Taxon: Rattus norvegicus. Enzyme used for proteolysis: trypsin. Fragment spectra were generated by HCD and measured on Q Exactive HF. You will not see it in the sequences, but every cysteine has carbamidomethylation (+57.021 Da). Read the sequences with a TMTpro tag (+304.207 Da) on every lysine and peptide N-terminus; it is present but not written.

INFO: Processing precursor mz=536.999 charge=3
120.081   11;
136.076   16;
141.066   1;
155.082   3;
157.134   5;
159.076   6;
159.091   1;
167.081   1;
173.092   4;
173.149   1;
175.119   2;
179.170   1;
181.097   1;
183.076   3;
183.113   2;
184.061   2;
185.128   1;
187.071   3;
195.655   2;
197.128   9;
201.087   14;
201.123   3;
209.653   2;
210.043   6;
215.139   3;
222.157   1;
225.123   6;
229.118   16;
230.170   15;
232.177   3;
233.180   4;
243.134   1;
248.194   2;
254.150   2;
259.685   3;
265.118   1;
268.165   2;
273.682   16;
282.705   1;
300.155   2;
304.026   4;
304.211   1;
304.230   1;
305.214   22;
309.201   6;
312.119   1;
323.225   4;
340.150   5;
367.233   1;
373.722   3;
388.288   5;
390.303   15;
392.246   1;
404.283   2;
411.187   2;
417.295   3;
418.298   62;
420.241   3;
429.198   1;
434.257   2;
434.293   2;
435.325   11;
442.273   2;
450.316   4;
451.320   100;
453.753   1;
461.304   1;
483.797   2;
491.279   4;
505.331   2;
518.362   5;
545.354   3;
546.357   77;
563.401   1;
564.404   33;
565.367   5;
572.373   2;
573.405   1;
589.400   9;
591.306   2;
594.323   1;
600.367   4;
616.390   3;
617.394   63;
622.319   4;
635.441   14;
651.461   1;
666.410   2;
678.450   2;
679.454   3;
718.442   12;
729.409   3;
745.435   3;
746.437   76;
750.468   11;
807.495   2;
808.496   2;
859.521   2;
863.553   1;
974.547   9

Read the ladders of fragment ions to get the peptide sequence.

The precursor at m/z 536.999, charge 3+, has a neutral mass of 1607.975 Da.

Take water plus a proton (19.018) as the start and read the y series from the C-terminus:
y1 451.320: +432.302 = K(+304.21)
y2 564.404: +113.084 = L/I
y3 635.441: +71.037 = A
y4 750.468: +115.027 = D
y5 863.553: +113.085 = L/I
Whole peptide (MH+) minus the last y ion: 745.43 = a gap of unknown composition

b ladder (N-terminus first), start = proton (1.007):
b1 418.298: +417.291 = L/I with the terminal +304.21
b2 546.357: +128.059 = Q
b3 617.394: +71.037 = A
b4 746.437: +129.043 = E
b5 859.521: +113.084 = L/I
b6 974.547: +115.026 = D
What is left from the last b ion to MH+ less water: 616.42 = a gap of unknown composition

Match = LQAEIDALK, mass (calc.) = 1607.974 Da. The ladders do not distinguish L from I.

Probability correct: 99%
Peak assignments: {"int AL-CO": 157.134, "int DA-CO": 159.076, "int AE-CO": 173.092, "int AE-H2O": 183.076, "int AL": 185.128, "int DA": 187.071, "int AE": 201.087, "int ID-CO": 201.123, "int EI-CO": 215.139, "int EI-H2O": 225.123, "int ID": 229.118, "int EI": 243.134, "y2++": 282.705, "int IDA": 300.155, "tag ion": 305.214, "a1": 390.303, "b1": 418.298, "int AEID": 429.198, "y1-NH3": 434.293, "y1": 451.320, "a2": 518.362, "b2": 546.357, "y2": 564.404, "a3": 589.400, "b3-NH3": 600.367, "b3": 617.394, "y3": 635.441, "a4": 718.442, "b4-NH3": 729.409, "b4": 746.437, "y4": 750.468, "b5": 859.521, "y5": 863.553, "b6": 974.547}